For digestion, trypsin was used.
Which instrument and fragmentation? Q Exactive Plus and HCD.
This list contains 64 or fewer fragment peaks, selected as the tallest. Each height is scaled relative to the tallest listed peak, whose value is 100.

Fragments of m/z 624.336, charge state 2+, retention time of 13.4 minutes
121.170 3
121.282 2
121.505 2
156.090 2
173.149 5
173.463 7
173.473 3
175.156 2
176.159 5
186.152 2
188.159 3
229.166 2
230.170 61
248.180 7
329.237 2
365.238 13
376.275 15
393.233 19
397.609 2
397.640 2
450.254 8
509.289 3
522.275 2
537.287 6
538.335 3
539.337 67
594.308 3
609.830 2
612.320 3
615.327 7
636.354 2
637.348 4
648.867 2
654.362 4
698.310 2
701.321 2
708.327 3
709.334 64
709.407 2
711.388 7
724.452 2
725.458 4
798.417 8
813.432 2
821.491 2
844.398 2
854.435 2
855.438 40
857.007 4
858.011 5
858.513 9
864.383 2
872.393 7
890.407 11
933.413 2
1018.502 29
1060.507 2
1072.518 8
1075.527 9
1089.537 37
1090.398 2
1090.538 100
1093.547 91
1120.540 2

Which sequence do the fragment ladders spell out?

Precursor m/z 624.336, charge 2+, neutral mass 1246.657 Da.

Series: y; read from: C-terminus; start: water plus a proton (19.018):
y1 376.275: +357.257 = K(+229.16)
y2 539.337: +163.062 = Y
y3 654.362: +115.025 = D
y4 711.388: +57.026 = G
y5 798.417: +87.029 = S
y6 855.438: +57.021 = G
The last y ion falls 392.23 short of MH+, which corresponds to Y with the terminal +229.16

With a proton (1.007) as the starting point, the b ladder from the N-terminus reads:
b1 393.233: +392.226 = Y with the terminal +229.16
b2 450.254: +57.021 = G
b3 537.287: +87.033 = S
b4 594.308: +57.021 = G
b5 709.334: +115.026 = D
b6 872.393: +163.059 = Y
MH+ less water exceeds the last b ion by 357.26, corresponding to K(+229.16)

The peptide assignment is (+229.16)-YGSGDYK(+229.16), for which the calculated mass is 1246.660 Da.

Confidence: secure
What each peak is:
230.170 intact tag
365.238 a1
376.275 y1
393.233 b1
450.254 b2
509.289 a3
537.287 b3
539.337 y2
594.308 b4
615.327 parent-H2O++
636.354 y3-H2O
654.362 y3
709.334 b5
711.388 y4
798.417 y5
844.398 a6
855.438 y6
872.393 b6